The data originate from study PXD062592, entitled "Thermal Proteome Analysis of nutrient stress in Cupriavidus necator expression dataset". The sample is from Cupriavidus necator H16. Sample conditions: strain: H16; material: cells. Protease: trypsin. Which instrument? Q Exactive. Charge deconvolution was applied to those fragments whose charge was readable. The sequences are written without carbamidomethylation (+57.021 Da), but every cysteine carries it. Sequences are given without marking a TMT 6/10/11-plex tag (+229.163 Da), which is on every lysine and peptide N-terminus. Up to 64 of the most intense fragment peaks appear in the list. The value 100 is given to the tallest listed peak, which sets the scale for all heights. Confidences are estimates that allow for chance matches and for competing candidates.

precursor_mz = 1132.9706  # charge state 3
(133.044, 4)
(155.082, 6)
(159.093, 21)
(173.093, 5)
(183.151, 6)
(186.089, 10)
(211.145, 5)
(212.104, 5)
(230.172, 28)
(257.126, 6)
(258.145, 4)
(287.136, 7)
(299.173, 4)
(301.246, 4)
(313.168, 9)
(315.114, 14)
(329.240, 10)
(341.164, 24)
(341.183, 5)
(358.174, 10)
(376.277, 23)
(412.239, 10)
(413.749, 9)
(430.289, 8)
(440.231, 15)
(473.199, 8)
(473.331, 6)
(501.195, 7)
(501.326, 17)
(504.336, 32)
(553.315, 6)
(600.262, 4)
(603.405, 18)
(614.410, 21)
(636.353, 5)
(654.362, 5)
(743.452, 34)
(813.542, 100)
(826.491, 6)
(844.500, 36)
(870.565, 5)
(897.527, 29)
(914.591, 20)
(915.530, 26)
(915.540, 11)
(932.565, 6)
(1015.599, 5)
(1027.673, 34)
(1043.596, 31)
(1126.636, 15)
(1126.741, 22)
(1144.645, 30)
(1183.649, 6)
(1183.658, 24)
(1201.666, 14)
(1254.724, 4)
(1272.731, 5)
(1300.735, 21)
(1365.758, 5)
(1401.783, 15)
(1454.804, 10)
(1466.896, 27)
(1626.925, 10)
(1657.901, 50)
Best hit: VTALETAQTGVTANAICPGWVLTPLVQK
Posterior probability: 0.99
Modified residues: only the fixed ones
Chemical formula: C147[13C]8H256N36[15N]2O44S
Theoretical neutral mass: 3395.8892 Da
Precursor error: +0.2 ppm
Intensity explained: 89%
Cleavages seen: 22 of 27
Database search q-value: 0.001
From protein: D-beta-hydroxybutyrate dehydrogenase (hbdH1, Q9X6U2)
Position in protein: 166-193
Species: Cupriavidus necator
Stretches of unproven order: A13-A15, P18-W20, P24-L25
Matched peaks:
mz,ion
813.542,y5
1657.901,b15
844.500,b6
743.452,b5
1027.673,y7
504.336,y2
1043.596,b8
1144.645,b9
897.527,b7-H2O
230.172,cleaved tag
1466.896,y11
915.530,b7
341.164,int PGW
376.277,y1
1126.741,y8
1300.735,b11
159.093,immonium W
614.410,b4
914.591,y6
603.405,y3
501.326,b3
440.231,int PGWV
1401.783,b12
1126.636,b9-H2O
1201.666,b10
315.114,int CPG
358.174,int AQTG
1626.925,y12
329.240,b1
186.089,int AN
1454.804,b13-H2O
430.289,b2
501.195,int CPGW
287.136,int QTG
473.331,a3
155.082,int PG
257.126,int ANA
1183.649,b10-H2O
553.315,int PGWVL
183.151,int PL-CO
826.491,b6-H2O
211.145,int PL
654.362,int PGWVLT
1272.731,a11
1015.599,a8
173.093,int TA
258.145,int TGV
299.173,int NAI
133.044,immonium C(cam)
301.246,a1